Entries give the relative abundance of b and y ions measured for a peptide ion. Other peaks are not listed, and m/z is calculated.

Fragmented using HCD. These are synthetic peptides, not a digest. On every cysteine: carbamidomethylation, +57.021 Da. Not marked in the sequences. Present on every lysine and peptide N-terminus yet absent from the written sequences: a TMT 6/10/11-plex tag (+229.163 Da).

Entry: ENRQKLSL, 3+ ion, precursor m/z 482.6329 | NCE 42
132.102[31.4] [y1]
219.134[62.8] [y2]
315.182[45.7] [b3++]
332.218[2.9] [y3]
359.213[100.0] [b1]
379.211[14.3] [b4++]
473.256[54.3] [b2]
487.321[8.6] [y6++]
544.343[65.7] [y7++]
557.840[14.3] [b5++]
629.357[45.7] [b3]
689.476[25.7] [y4]
757.415[45.7] [b4]
817.534[14.3] [y5]

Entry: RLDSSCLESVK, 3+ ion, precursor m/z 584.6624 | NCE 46
193.639[15.0] [b1++]
250.181[2.0] [b2++]
307.695[90.0] [b3++]
351.211[9.0] [b4++]
376.276[100.0] [y1]
386.271[13.0] [b1]
394.727[11.0] [b5++]
474.742[31.0] [b6++]
475.344[31.0] [y2]
499.355[4.0] [b2]
531.284[7.0] [b7++]
562.376[55.0] [y3]
595.805[11.0] [b8++]
614.382[24.0] [b3]
639.321[2.0] [b9++]
691.419[26.0] [y4]
701.414[6.0] [b4]
788.446[9.0] [b5]
804.503[5.0] [y5]
948.477[8.0] [b6]
1061.561[2.0] [b7]
1190.604[4.0] [b8]
1277.636[1.0] [b9]

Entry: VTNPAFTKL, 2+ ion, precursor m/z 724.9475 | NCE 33
329.239[100.0] [b1]
430.286[43.0] [b2]
453.287[7.0] [y6++]
489.360[21.0] [y2]
544.329[80.0] [b3]
590.407[27.0] [y3]
641.382[5.0] [b4]
659.400[41.0] [b8++]
712.419[18.0] [b5]
737.476[20.0] [y4]
808.513[8.0] [y5]
859.488[12.0] [b6]
905.566[54.0] [y6]
960.535[5.0] [b7]
1019.609[14.0] [y7]
1120.656[33.0] [y8]